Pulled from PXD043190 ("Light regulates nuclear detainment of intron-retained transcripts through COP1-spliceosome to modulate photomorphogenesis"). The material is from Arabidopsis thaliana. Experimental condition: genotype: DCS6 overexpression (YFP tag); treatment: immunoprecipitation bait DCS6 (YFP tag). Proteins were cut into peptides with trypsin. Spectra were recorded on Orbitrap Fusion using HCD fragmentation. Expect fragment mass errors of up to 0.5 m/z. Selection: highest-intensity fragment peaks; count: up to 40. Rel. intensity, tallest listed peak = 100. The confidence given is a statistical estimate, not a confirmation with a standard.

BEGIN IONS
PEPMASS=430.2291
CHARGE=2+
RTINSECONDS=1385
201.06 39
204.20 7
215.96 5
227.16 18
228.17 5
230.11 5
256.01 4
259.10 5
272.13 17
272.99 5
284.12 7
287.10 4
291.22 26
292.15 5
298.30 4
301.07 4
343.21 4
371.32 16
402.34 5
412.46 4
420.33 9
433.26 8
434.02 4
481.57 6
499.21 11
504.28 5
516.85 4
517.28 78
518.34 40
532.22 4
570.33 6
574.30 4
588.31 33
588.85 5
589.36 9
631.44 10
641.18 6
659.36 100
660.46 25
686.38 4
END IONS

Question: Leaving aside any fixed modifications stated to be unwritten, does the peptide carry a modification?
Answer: No, nothing to report.

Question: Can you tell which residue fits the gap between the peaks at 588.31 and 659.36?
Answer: The spacing of 71.05 matches alanine (A), whose residue mass is 71.04.

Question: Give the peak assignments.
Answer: 659.36: y7, 517.28: y5, 201.06: b2, 588.31: y6, 291.22: y3, 660.46: y7 M+1, 272.13: b3, 499.21: y5-H2O, 420.33: y4, 570.33: y6-H2O, 343.21: b4

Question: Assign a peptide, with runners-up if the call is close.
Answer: SLAAPEGSK (almost certain)

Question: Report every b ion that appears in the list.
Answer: b2, b3 and b4.

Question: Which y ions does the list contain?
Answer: y3, y4, y5, y6 and y7.

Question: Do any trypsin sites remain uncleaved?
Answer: No site was missed.